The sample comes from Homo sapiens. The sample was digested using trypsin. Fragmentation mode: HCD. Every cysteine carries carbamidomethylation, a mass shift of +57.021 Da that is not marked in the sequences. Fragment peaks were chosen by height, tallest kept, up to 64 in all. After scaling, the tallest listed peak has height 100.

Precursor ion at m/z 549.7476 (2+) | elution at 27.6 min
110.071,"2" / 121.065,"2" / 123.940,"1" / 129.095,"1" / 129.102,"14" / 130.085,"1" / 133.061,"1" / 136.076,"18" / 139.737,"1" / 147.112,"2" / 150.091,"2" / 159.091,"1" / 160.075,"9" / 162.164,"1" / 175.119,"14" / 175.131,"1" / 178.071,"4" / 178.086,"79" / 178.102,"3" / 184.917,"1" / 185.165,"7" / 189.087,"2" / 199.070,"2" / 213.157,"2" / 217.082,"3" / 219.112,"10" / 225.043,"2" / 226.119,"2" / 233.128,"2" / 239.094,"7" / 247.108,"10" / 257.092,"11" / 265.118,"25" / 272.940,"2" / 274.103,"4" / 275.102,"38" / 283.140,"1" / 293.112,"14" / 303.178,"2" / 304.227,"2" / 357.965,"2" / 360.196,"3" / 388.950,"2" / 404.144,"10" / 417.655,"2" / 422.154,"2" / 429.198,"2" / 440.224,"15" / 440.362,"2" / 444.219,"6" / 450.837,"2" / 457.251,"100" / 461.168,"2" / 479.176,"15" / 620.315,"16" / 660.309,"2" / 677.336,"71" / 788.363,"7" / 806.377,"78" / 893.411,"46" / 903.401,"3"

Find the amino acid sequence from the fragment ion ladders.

Precursor m/z 549.7476 at 2+ works out to 1097.481 Da neutral mass.

We read the y series from the C-terminus, starting from water plus a proton (19.018):
y1 175.119: +156.101 = R
y2 303.178: +128.059 = Q
y3 360.196: +57.018 = G
y4 457.251: +97.055 = P
y5 620.315: +163.064 = Y
y6 677.336: +57.021 = G
y7 806.377: +129.041 = E
y8 893.411: +87.034 = S
MH+ - last y ion: 205.08 = Y with the terminal +42.01

b ladder, starting at 1.007 for a proton, read from the N-terminus:
b2 293.112: +292.105 = perhaps E + Y (order unknown)
b3 422.154: +129.042 = E
b4 479.176: +57.022 = G

The matching peptide is [Acetyl]-YSEGYPGQR; 1097.478 Da is its calculated mass.

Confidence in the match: firm
Peak labels: 136.076 [immonium Y]; 175.119 [y1]; 178.086 [a1]; 189.087 [int SE-CO]; 199.070 [int SE-H2O]; 217.082 [int SE]; 265.118 [a2]; 274.103 [int SEG]; 275.102 [b2-H2O]; 283.140 [int PGQ]; 293.112 [b2]; 303.178 [y2]; 360.196 [y3]; 404.144 [b3-H2O]; 422.154 [b3]; 440.224 [y4-NH3]; 457.251 [y4]; 461.168 [b4-H2O]; 479.176 [b4]; 620.315 [y5]; 660.309 [y6-NH3]; 677.336 [y6]; 788.363 [y7-H2O]; 806.377 [y7]; 893.411 [y8]